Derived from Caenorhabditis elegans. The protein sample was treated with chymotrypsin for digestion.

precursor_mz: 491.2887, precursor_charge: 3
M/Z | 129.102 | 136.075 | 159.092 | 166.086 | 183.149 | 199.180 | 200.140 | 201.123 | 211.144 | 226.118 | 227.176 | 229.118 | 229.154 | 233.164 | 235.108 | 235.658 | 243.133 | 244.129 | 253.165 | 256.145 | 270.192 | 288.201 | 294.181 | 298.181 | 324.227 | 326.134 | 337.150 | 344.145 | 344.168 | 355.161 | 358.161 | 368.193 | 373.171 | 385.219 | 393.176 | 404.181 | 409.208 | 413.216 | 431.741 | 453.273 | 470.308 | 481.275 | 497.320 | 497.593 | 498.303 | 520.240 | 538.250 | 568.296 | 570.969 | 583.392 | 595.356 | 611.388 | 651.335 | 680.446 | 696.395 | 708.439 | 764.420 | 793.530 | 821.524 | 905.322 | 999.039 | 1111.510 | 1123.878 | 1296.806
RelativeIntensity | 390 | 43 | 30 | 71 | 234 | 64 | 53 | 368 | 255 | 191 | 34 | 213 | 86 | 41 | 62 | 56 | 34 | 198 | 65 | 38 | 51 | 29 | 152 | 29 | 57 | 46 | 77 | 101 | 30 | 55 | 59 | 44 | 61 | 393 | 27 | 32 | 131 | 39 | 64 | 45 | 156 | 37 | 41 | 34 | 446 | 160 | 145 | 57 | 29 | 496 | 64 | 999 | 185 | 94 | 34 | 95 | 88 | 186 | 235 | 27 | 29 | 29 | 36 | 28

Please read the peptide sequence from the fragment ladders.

Precursor (3+) at m/z 491.2887: neutral mass 1470.844 Da.

The y series goes from the C-terminus, and its starting value is water plus a proton (19.018):
y1 166.086: +147.068 = F
y2 294.181: +128.095 = K
y3 409.208: +115.027 = D
y4 538.250: +129.042 = E
y5 651.335: +113.085 = L/I
y6 764.420: +113.085 = L/I
End of the y ladder to MH+: 707.43 = a gap, not read here

b series, reading in from the N-terminus, initial value a proton (1.007):
b2 270.192: +269.185 = a gap consistent with L/I + R
b3 385.219: +115.027 = D
b4 498.303: +113.084 = L/I
b5 611.388: +113.085 = L/I
b6 708.439: +97.051 = P
b7 821.524: +113.085 = L/I

The steps fix [269.185 Da]DLLPLLEDKF, where a mass stands for residues that they leave open. Any L could be I.

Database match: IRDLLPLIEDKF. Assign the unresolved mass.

269.185 = IR (calculated 269.185)
The peptide's calculated mass is 1470.845 Da.

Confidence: 99%
What each peak is: y1 (166.086), int(LP-CO) (183.149), int(LL-CO) (199.180), int(DL-CO) (201.123), int(LP) (211.144), int(LL) (227.176), int(DL) (229.118), int(IE) (243.133), int(DK) (244.129), b2-NH3 (253.165), b2 (270.192), y2 (294.181), int(LLP) (324.227), int(EDK-H2O) (355.161), int(IED) (358.161), b3-NH3 (368.193), int(EDK) (373.171), b3 (385.219), y3 (409.208), int(PLIE) (453.273), a4 (470.308), b4-NH3 (481.275), b4 (498.303), y4-H2O (520.240), y4 (538.250), int(PLIED) (568.296), a5 (583.392), b5 (611.388), y5 (651.335), a6 (680.446), int(PLIEDK) (696.395), b6 (708.439), y6 (764.420), a7 (793.530), b7 (821.524)